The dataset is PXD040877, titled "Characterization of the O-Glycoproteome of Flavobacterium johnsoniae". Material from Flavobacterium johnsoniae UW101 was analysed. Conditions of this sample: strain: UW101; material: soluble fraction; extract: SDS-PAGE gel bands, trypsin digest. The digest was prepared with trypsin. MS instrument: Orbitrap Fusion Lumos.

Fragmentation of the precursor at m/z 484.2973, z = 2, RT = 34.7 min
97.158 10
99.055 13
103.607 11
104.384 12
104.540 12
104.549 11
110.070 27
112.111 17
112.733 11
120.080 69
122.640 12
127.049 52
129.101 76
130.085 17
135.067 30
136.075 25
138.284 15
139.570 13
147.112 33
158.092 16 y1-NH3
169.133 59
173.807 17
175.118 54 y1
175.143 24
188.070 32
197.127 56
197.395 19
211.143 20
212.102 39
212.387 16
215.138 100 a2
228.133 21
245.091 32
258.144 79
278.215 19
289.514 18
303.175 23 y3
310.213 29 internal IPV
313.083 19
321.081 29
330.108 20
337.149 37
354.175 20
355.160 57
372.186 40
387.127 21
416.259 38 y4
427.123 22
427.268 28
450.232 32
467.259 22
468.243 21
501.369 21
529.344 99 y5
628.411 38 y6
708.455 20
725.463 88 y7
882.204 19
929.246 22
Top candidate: EIPVLIGAR
Estimated confidence: confident
Calculated monoisotopic mass: 966.5862 Da | Mass error: -6.4 ppm | Share of listed intensity explained: 26% | Bonds covered: 6 of 8 | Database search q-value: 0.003 | Source protein: Hydroxymethylglutaryl-CoA synthase (Fjoh_0678, A5FM54) | Location: 439-447 | Species: Flavobacterium johnsoniae | Precursor neutral mass: 966.580 Da | Stretches of unproven order: E1-I2, G7-A8